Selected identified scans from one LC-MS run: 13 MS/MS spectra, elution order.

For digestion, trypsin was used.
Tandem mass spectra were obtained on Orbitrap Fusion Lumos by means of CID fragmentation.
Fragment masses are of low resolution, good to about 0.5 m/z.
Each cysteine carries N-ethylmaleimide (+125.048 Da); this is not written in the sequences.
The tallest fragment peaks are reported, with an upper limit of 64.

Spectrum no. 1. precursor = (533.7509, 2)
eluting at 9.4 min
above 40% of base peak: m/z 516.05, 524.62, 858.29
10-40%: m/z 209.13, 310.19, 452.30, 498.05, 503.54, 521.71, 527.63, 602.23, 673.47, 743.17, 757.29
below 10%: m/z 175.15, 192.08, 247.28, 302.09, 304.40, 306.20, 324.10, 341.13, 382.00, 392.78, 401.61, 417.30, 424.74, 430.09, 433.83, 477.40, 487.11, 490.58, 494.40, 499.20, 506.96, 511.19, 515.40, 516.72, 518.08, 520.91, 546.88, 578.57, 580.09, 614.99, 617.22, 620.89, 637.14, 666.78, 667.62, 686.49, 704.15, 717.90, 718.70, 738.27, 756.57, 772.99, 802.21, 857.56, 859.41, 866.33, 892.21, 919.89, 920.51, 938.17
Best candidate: AHDYYIER - 99%
Theoretical neutral mass: 1065.4880 Da
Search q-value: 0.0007
Stretches of unproven order: I6-E7
Explained peaks: 175.15 -> y1; 209.13 -> b2; 324.10 -> b3; 417.30 -> y3; 487.11 -> b4; 498.05 -> y7²⁺; 524.62 -> prec-H2O²⁺; 580.09 -> y4; 743.17 -> y5; 858.29 -> y6; 859.41 -> y6 iso1; 892.21 -> b7

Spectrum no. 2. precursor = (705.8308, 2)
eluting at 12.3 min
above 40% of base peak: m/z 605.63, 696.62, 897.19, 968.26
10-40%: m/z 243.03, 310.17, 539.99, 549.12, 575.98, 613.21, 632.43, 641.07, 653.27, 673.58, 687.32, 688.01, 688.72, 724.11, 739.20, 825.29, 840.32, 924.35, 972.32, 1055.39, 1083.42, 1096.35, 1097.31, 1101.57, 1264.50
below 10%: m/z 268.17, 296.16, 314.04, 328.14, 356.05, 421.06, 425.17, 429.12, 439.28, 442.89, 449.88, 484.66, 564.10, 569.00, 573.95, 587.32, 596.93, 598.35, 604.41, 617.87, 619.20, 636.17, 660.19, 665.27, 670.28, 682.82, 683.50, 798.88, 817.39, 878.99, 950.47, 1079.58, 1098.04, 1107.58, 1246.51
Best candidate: EAIEAGTYHEYK - 99%
Theoretical neutral mass: 1409.6463 Da
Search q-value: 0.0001
Stretches of unproven order: none
Explained peaks: 296.16 -> b3-H2O; 310.17 -> y2; 314.04 -> b3; 421.06 -> y3-H2O or y6²⁺; 425.17 -> b4-H2O; 439.28 -> y3; 442.89 -> b4; 484.66 -> y8²⁺; 549.12 -> y9²⁺; 575.98 -> y4; 605.63 -> y10²⁺; 641.07 -> y11²⁺; 696.62 -> prec-H2O²⁺; 739.20 -> y5; 817.39 -> b8-H2O; 840.32 -> y6; 897.19 -> y7; 950.47 -> y8-H2O; 968.26 -> y8; 972.32 -> b9; 1083.42 -> b10-H2O; 1097.31 -> y9; 1101.57 -> b10; 1246.51 -> b11-H2O; 1264.50 -> b11

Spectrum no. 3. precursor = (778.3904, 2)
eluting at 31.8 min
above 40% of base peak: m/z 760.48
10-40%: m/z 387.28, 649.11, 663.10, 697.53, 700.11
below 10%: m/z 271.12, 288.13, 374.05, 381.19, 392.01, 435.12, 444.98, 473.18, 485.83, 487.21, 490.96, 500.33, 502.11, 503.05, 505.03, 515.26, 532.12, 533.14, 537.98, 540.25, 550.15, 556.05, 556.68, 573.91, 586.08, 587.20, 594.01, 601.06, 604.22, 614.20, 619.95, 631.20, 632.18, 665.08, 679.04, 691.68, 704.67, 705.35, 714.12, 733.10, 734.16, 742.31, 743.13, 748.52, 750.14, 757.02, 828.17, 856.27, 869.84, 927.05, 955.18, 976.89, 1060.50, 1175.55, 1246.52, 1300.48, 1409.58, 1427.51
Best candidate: VRESEVGVGFDAYK - 90%
Theoretical neutral mass: 1554.7678 Da
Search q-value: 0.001
Stretches of unproven order: V1-R2, E3-E5, V6-F10
Explained peaks: 381.19 -> y3; 601.06 -> b5; 700.11 -> y6 or b6; 856.27 -> y8 or b8; 1060.50 -> b10; 1175.55 -> b11; 1246.52 -> b12; 1300.48 -> y12; 1409.58 -> b13

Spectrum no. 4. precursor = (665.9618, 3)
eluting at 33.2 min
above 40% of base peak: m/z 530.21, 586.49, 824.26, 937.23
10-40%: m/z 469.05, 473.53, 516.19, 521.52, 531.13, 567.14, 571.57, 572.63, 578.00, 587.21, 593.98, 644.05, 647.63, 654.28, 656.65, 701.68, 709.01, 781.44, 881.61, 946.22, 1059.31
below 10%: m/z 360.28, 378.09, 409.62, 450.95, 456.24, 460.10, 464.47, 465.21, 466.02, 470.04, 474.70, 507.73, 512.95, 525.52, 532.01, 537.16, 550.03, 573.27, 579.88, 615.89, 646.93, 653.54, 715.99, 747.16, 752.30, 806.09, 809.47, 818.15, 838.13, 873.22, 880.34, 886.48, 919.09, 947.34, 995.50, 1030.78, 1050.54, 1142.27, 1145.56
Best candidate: SNNHMYAQIIDDTDGSSK - 99%
Theoretical neutral mass: 1994.8640 Da
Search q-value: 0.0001
Stretches of unproven order: S1-Y6, S17-K18
Explained peaks: 378.09 -> y4; 409.62 -> b7²⁺; 469.05 -> y9²⁺; 473.53 -> b8²⁺; 525.52 -> y10²⁺; 530.21 -> b9²⁺; 567.14 -> b5-NH3; 586.49 -> b10²⁺; 593.98 -> y6; 644.05 -> b11²⁺; 701.68 -> b12²⁺; 709.01 -> y7; 747.16 -> b6; 752.30 -> b13²⁺; 806.09 -> y8-H2O; 818.15 -> b7; 824.26 -> y8; 838.13 -> b15²⁺; 881.61 -> b16²⁺; 937.23 -> y9; 946.22 -> b8; 947.34 -> b8 iso1; 1050.54 -> y10; 1059.31 -> b9

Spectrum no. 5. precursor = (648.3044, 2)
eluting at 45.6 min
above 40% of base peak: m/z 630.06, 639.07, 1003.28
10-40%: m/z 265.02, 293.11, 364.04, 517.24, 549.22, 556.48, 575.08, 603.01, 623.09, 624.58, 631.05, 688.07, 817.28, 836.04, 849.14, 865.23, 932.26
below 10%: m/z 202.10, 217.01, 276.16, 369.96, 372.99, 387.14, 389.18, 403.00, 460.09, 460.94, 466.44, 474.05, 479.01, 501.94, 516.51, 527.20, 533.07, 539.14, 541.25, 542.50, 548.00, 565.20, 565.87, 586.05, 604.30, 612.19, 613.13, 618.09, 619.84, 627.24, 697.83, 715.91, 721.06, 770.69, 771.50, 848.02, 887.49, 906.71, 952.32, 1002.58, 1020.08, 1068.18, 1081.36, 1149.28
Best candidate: YEADELDALEK - 99%
Theoretical neutral mass: 1294.5929 Da
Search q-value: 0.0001
Stretches of unproven order: Y1-E2, L9-E10
Explained peaks: 265.02 -> a2; 293.11 -> b2; 364.04 -> b3; 389.18 -> y3; 460.09 -> y4; 479.01 -> b4; 575.08 -> y5; 639.07 -> prec-H2O²⁺; 688.07 -> y6; 721.06 -> b6; 817.28 -> y7; 836.04 -> b7; 932.26 -> y8; 1003.28 -> y9; 1149.28 -> b10

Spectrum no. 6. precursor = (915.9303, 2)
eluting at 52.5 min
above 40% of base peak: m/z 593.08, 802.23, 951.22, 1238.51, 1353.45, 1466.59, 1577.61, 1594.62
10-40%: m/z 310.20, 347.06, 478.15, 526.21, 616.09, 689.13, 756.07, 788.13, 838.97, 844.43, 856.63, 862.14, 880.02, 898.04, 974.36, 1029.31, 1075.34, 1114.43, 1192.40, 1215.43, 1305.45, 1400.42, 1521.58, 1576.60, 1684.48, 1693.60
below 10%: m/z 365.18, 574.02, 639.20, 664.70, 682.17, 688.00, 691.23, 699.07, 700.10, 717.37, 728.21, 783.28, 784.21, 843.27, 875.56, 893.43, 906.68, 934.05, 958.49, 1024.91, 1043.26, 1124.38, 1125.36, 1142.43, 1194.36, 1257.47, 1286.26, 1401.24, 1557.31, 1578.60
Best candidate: HVQIDYTGDYISEYK - 99%
Theoretical neutral mass: 1829.8472 Da
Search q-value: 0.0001
Stretches of unproven order: G8-D9, S12-E13, Y14-K15
Explained peaks: 310.20 -> y2; 347.06 -> b3-H2O; 365.18 -> b3; 478.15 -> b4; 526.21 -> y4; 593.08 -> b5; 639.20 -> y5; 728.21 -> a6; 756.07 -> b6; 802.23 -> y6; 974.36 -> y8; 1029.31 -> b9; 1075.34 -> y9; 1192.40 -> b10; 1238.51 -> y10; 1305.45 -> b11; 1353.45 -> y11; 1466.59 -> y12; 1521.58 -> b13; 1576.60 -> y13-H2O; 1577.61 -> y13-NH3; 1578.60 -> y13-NH3 iso1; 1594.62 -> y13; 1693.60 -> y14

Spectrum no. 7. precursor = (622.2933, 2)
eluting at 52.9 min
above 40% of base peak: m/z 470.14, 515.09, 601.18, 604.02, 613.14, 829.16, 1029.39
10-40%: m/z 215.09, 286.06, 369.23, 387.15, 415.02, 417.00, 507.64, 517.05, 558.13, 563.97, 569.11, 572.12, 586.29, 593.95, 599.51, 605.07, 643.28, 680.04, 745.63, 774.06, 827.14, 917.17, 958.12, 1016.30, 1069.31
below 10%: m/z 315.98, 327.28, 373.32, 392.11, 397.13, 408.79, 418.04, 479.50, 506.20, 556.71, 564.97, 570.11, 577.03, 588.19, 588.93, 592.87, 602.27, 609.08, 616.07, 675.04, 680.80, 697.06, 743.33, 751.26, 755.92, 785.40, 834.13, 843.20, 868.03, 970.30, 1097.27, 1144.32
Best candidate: VDAECMPVVR - 99%
Theoretical neutral mass: 1242.5737 Da
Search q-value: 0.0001
Stretches of unproven order: none
Explained peaks: 215.09 -> b2; 286.06 -> b3; 373.32 -> y3; 387.15 -> a4; 397.13 -> b4-H2O; 415.02 -> b4; 470.14 -> y4; 479.50 -> y7²⁺; 506.20 -> y8-H2O²⁺; 515.09 -> y8²⁺; 601.18 -> y5; 602.27 -> y5 iso1; 613.14 -> prec-H2O²⁺; 643.28 -> b5; 774.06 -> b6; 829.16 -> y6; 958.12 -> y7; 970.30 -> b8; 1029.39 -> y8; 1069.31 -> b9; 1144.32 -> y9

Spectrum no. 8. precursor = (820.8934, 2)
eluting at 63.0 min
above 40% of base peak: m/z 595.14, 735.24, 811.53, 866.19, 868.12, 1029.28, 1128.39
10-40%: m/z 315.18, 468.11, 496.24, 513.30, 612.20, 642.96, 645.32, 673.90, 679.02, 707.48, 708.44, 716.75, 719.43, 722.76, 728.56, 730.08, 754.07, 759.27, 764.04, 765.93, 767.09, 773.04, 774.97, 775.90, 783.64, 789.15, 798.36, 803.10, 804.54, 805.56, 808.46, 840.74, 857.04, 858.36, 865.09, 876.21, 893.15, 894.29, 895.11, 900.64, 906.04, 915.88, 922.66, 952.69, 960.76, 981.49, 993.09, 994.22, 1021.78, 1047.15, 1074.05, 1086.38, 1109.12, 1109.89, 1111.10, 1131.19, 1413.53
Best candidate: QVDGIVYMGSSLDEK - 90%
Theoretical neutral mass: 1639.7763 Da
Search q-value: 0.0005
Stretches of unproven order: Q1-V2, D3-I5, G9-K15
Explained peaks: 315.18 -> a3; 595.14 -> b6-NH3; 612.20 -> b6; 707.48 -> y13²⁺; 735.24 -> y7; 811.53 -> prec-H2O²⁺; 866.19 -> y8; 1029.28 -> y9; 1128.39 -> y10; 1413.53 -> y13

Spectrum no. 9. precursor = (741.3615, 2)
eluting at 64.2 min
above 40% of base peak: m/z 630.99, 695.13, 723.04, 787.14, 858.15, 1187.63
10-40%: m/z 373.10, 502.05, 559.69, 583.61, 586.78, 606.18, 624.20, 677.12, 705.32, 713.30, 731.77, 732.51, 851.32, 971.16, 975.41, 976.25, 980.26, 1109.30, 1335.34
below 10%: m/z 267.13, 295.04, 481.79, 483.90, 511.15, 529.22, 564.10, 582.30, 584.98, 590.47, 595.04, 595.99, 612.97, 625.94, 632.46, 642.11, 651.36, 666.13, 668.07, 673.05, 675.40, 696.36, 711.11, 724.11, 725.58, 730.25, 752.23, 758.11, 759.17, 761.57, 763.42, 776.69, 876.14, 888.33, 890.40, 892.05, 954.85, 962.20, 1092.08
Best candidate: FFSELAGVEEPEK - 99%
Theoretical neutral mass: 1480.7086 Da
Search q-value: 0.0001
Stretches of unproven order: S3-E4, P11-E12
Explained peaks: 267.13 -> a2; 295.04 -> b2; 373.10 -> y3; 483.90 -> y4-H2O; 502.05 -> y4; 511.15 -> b4; 595.99 -> a5; 606.18 -> b5-H2O; 612.97 -> y5-H2O; 624.20 -> b5; 630.99 -> y5; 677.12 -> b6-H2O; 695.13 -> b6; 730.25 -> y6; 732.51 -> prec-H2O²⁺; 752.23 -> b7; 787.14 -> y7; 851.32 -> b8; 858.15 -> y8; 962.20 -> b9-H2O; 971.16 -> y9; 980.26 -> b9; 1109.30 -> b10; 1187.63 -> y11; 1335.34 -> b12

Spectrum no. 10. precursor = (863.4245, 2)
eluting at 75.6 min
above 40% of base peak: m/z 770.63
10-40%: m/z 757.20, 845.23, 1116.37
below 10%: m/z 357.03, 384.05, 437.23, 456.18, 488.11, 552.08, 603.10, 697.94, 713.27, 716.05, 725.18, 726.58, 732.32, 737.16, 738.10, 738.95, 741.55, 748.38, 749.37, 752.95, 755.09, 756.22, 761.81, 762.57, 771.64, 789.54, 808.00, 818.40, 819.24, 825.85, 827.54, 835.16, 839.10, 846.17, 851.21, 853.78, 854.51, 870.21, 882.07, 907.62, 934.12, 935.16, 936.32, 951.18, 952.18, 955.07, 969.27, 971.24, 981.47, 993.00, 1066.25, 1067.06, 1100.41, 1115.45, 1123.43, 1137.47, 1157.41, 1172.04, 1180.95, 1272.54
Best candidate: ANPGNDWTLPGDIVEK - 99%
Theoretical neutral mass: 1724.8370 Da
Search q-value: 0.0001
Stretches of unproven order: A1-N2, P3-D6, I13-K16
Explained peaks: 488.11 -> y4; 603.10 -> y5; 738.10 -> b7-NH3; 755.09 -> b7; 757.20 -> y7; 770.63 -> y14²⁺; 839.10 -> b8-NH3; 870.21 -> y8; 951.18 -> b9-H2O; 952.18 -> b9-NH3; 969.27 -> b9; 1066.25 -> b10; 1157.41 -> y10

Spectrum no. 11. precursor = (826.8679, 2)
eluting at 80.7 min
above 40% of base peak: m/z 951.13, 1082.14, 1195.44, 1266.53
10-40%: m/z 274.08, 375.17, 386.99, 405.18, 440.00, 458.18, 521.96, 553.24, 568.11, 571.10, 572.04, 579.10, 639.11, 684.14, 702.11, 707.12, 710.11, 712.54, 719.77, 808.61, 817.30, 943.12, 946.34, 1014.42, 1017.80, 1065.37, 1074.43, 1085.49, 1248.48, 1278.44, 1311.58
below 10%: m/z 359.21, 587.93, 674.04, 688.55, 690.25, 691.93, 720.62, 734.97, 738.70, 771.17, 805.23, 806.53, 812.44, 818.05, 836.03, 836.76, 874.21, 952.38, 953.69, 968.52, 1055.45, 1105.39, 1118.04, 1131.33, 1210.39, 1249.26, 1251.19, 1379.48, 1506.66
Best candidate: TGDIALMDEQGFCK - 99%
Theoretical neutral mass: 1651.7222 Da
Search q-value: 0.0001
Stretches of unproven order: T1-D3
Explained peaks: 274.08 -> b3; 359.21 -> a4; 375.17 -> y2; 386.99 -> b4; 440.00 -> b5-H2O; 458.18 -> b5; 521.96 -> y3; 553.24 -> b6-H2O; 571.10 -> b6; 572.04 -> b6 iso1; 579.10 -> y4; 684.14 -> b7-H2O; 702.11 -> b7; 707.12 -> y5; 738.70 -> y12-H2O²⁺; 817.30 -> b8; 836.03 -> y6; 946.34 -> b9; 951.13 -> y7; 1074.43 -> b10; 1082.14 -> y8; 1131.33 -> b11; 1195.44 -> y9; 1248.48 -> y10-H2O; 1266.53 -> y10; 1278.44 -> b12; 1379.48 -> y11; 1506.66 -> b13

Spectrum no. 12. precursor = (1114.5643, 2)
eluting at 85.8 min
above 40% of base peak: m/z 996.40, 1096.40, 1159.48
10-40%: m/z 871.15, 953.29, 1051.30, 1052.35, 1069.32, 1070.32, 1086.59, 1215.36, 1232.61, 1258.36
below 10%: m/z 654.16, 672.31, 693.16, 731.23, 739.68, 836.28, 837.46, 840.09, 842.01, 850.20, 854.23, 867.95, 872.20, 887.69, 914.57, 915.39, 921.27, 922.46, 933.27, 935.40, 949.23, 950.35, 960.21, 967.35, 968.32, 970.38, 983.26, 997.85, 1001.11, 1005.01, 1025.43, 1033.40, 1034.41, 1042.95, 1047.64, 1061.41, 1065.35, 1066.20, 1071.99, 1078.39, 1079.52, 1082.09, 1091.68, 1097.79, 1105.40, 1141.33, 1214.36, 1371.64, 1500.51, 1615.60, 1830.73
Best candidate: QVGISQDELVYPYNQAIYK - 99%
Theoretical neutral mass: 2227.1161 Da
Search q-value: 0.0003
Stretches of unproven order: Q1-V2, G3-I4, S5-Q6, D7-E8, P12-K19
Explained peaks: 953.29 -> b9-NH3; 970.38 -> b9; 996.40 -> y8; 1001.11 -> y17²⁺; 1051.30 -> b10-H2O; 1052.35 -> b10-NH3; 1069.32 -> b10; 1070.32 -> b10 iso1; 1159.48 -> y9; 1214.36 -> b11-H2O; 1215.36 -> b11-NH3; 1232.61 -> b11; 1258.36 -> y10; 1371.64 -> y11; 1615.60 -> y13; 1830.73 -> y15

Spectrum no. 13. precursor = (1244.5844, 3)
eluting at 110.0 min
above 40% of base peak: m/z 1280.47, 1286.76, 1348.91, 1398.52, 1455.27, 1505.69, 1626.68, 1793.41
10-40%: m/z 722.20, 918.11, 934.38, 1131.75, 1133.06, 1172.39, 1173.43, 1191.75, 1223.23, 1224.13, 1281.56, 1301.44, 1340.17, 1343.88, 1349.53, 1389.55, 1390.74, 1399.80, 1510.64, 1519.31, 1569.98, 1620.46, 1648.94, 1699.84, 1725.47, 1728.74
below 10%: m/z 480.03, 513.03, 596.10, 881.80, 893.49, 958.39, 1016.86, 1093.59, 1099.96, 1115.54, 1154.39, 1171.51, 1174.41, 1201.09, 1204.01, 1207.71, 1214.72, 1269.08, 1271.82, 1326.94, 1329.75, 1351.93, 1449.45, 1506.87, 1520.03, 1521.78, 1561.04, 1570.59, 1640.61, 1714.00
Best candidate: YGITGTTEIVHNPSYEMLFEEETRPDLEGFEK - 99%
Theoretical neutral mass: 3730.7349 Da
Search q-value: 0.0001
Stretches of unproven order: Y1-G2, P13-S14, Y15-E16, M17-L18, F19-E20, T23-R24, P25-D26, L27-E28, G29-F30
Explained peaks: 480.03 -> y4; 596.10 -> y10²⁺; 722.20 -> y6; 881.80 -> b16²⁺; 934.38 -> y8; 1099.96 -> y28³⁺; 1131.75 -> y18²⁺; 1133.06 -> b20-H2O²⁺; 1154.39 -> b11-H2O; 1171.51 -> y30³⁺; 1172.39 -> b11; 1173.43 -> b11 iso1; 1223.23 -> y20²⁺; 1280.47 -> y21²⁺; 1286.76 -> b12; 1340.17 -> y22-H2O²⁺; 1348.91 -> y22²⁺; 1389.55 -> y23-H2O²⁺; 1398.52 -> y23²⁺; 1399.80 -> b24²⁺; 1449.45 -> y12; 1455.27 -> y24²⁺; 1505.69 -> b26²⁺; 1510.64 -> y25-H2O²⁺; 1520.03 -> y25²⁺; 1561.04 -> y26-H2O²⁺; 1569.98 -> y26²⁺; 1620.46 -> y27²⁺; 1626.68 -> b28²⁺; 1648.94 -> y28²⁺; 1699.84 -> y29²⁺; 1725.47 -> y14; 1728.74 -> b30²⁺; 1793.41 -> b31²⁺